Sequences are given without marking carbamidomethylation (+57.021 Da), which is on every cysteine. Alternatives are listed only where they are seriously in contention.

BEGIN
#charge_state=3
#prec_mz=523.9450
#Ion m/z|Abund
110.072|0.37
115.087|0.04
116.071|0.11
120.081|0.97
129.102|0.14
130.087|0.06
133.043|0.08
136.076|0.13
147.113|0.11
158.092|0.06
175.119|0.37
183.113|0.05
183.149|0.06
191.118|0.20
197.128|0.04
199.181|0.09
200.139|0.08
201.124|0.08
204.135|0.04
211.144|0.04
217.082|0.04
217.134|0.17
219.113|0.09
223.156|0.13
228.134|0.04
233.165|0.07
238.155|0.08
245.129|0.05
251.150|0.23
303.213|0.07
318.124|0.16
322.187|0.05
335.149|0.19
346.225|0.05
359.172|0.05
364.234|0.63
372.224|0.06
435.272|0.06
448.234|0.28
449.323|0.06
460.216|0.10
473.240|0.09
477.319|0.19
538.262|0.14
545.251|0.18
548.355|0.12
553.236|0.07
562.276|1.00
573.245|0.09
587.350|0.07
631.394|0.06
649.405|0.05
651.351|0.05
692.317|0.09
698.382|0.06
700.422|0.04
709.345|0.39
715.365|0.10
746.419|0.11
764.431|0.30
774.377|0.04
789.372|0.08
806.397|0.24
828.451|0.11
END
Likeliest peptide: LLHIATDPFNLCR
Estimated probability: 99%
Competing matches: none found
Formula: C70H112N20O19S; Calculated monoisotopic mass: 1568.8133 Da; Mass error: -0.1 ppm; Matched intensity: 74%; Cleavages seen: 10 of 12; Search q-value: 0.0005; Taxon: Spodoptera frugiperda; Observed mass: 1568.813 Da; Stretches of unproven order: L1-H3
What each peak is: y4 at 562.276; Imm-F at 120.081; b3 at 364.234; y5 at 709.345; y1 at 175.119; Imm-H at 110.072; b7 at 764.431; y3 at 448.234; y6 at 806.397; LH internal at 251.150; y2 at 335.149; b4 at 477.319; y4-NH3 at 545.251; PF-CO internal at 217.134; y2-NH3 at 318.124; LH-CO internal at 223.156; b5 at 548.355; b7-H2O at 746.419; y5-NH3 at 692.317; a2 at 199.181; NL-CO internal at 200.139; Imm-C(cam) at 133.043; y6-NH3 at 789.372; y1-NH3 at 158.092; b6-H2O at 631.394; LHIA internal at 435.272; a4 at 449.323; PF internal at 245.129; b3-H2O at 346.225; PFN internal at 359.172; HIA internal at 322.187; b6 at 649.405; NL internal at 228.134; TD internal at 217.082

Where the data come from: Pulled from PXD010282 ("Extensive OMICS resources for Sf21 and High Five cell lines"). The study's record names Spodoptera frugiperda and Trichoplusia ni. Sample details: strain: Sf21; material: cells; extract: tryptic peptides, high pH reversed-phase prefractionated; method: MaxQuant Andromeda peak list, HCD FTMS. The protein sample was treated with trypsin for digestion. The peak lists were processed by MaxQuant, which moves fragments of known charge to their 1+ m/z.